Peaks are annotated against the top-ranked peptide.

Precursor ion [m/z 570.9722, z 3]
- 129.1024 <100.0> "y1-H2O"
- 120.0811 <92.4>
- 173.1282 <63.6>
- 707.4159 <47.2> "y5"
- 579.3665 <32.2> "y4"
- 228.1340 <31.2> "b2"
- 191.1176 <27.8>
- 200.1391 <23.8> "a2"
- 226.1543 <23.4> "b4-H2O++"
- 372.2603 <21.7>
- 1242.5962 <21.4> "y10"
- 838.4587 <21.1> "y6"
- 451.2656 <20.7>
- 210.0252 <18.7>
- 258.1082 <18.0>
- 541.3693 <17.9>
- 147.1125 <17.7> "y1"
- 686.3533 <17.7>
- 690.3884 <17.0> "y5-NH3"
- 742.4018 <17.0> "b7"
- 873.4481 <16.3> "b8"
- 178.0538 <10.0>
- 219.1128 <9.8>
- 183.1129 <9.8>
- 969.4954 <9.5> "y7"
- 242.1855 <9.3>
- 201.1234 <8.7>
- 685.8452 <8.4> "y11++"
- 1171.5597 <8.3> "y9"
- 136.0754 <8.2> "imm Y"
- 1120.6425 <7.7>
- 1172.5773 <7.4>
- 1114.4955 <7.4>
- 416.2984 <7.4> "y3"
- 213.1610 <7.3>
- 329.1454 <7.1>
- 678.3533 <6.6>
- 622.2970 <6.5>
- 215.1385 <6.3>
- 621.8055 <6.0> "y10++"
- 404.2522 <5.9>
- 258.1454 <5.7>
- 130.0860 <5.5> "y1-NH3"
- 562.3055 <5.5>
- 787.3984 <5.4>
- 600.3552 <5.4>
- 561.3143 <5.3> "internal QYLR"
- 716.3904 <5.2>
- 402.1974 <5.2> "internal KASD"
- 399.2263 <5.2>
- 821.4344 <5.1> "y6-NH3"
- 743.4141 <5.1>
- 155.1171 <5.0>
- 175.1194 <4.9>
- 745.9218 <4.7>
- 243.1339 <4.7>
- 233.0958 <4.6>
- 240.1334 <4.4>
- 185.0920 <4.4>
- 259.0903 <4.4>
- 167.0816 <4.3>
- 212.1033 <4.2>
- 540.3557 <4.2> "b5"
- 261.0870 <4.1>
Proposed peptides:
* INIKASDMMQYLRK (99%)
Elemental formula: C74H127N21O21S2
Calculated mass: 1709.8957 Da
Bonds covered: 10 of 13
Order taken from the database: I1-N2, S6-D7, L12-R13

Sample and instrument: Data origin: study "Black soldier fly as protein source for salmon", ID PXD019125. The sample analysed here came from Salmo salar. The protease used was trypsin. How were the spectra acquired? On Q Exactive, using HCD.